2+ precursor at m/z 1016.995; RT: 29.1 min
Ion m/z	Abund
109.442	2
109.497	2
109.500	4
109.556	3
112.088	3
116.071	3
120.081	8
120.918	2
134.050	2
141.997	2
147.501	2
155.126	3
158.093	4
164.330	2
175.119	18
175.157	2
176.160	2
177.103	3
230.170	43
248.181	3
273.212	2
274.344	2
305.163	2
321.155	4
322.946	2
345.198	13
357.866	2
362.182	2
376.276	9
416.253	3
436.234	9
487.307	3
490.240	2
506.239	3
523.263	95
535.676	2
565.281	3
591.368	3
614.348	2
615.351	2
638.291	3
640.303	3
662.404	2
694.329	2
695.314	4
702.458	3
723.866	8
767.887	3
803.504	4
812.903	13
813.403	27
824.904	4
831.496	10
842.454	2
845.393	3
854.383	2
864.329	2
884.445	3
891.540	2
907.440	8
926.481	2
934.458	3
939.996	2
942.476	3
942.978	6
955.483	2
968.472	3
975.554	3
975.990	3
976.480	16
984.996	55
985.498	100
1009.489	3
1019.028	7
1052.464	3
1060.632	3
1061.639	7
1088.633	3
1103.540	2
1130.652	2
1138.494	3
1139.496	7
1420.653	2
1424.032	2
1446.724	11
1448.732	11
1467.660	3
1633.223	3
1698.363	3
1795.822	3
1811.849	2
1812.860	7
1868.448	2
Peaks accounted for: 175.119 [y1]; 436.234 [y4]; 523.263 [y5]; 638.291 [y6]; 345.198 [b1]; 702.458 [b2]; 831.496 [b3]; 975.554 [b5]; 1088.633 [b6]; 158.093 [y1-NH3]; 305.163 [y2-NH3]; 362.182 [y3-NH3]; 506.239 [y5-NH3]; 1138.494 [y11-CH4SO]; 1446.724 [b9-CH4SO]; 803.504 [a3]; 984.996 [parent-CH4SO(2+)]; 112.088 [R-NH3 immonium]; 120.081 [F immonium]; 230.170 [intact tag]; 985.498 [parent-CH4SO(2+)+i]
Leading candidate: [+229.1629]-DK[+229.1629]ESGIC[+57.0215]M[+15.9949]DSGGFR
Confidence: secure, 99%
Modified residues: a TMT 6/10/11-plex tag on the N-terminus, a TMT 6/10/11-plex tag on K2, carbamidomethylation on C7 and oxidation on M8 | Calculated mass: 2031.9760 Da | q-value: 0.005 | Neutral mass: 2031.975 Da | Order not fixed by the main ion series: S4-G5, C7-M8, G11-F13

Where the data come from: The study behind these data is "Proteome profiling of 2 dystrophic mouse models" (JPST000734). The sample originates from Mus musculus. Recorded for this sample: strain: C57BL/6 background; material: tibialis anterior muscle; health: mixed: healthy and Duchenne muscular dystrophy models; time: 16 weeks of age; multiplexed genotypes: wild type, mdx, mdx52 (3 mice each); fraction: IEF fraction 44. Digestion was done with trypsin. Measured on Q Exactive (HCD).